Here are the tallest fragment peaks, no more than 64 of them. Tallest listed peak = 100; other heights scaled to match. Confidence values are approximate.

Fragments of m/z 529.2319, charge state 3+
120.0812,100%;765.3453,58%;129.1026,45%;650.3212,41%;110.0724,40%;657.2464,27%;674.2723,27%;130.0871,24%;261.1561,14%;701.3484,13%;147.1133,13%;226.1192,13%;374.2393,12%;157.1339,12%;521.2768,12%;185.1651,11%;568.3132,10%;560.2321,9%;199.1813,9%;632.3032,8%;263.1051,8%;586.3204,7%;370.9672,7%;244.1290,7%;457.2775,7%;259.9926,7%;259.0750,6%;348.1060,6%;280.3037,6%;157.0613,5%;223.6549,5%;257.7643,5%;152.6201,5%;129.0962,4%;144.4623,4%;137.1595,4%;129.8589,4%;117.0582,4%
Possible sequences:
* SNKDDNFDEM(+15.99)INK, 0.99
Mass error: +0.8 ppm
Explained intensity: 72%
Observed mass: 1584.674 Da
Marked peaks:
| m/z | ion |
|---|---|
| 120.08 | immonium F |
| 129.10 | y1-H2O |
| 130.09 | y1-NH3 |
| 147.11 | y1 |
| 244.13 | y2-NH3 |
| 261.16 | y2 |
| 263.11 | int FD |
| 374.24 | y3 |
| 457.28 | y4-CH4SO |
| 521.28 | y4 |
| 560.23 | b5 |
| 586.32 | y5-CH4SO |
| 632.30 | y5-H2O |
| 650.32 | y5 |
| 657.25 | b6-NH3 |
| 674.27 | b6 |
| 701.35 | y6-CH4SO |
| 765.35 | y6 |

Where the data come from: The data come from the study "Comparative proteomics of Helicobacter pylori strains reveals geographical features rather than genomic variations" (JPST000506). Sample conditions: organism: Helicobacter pylori. Enzymatic digestion was performed using trypsin.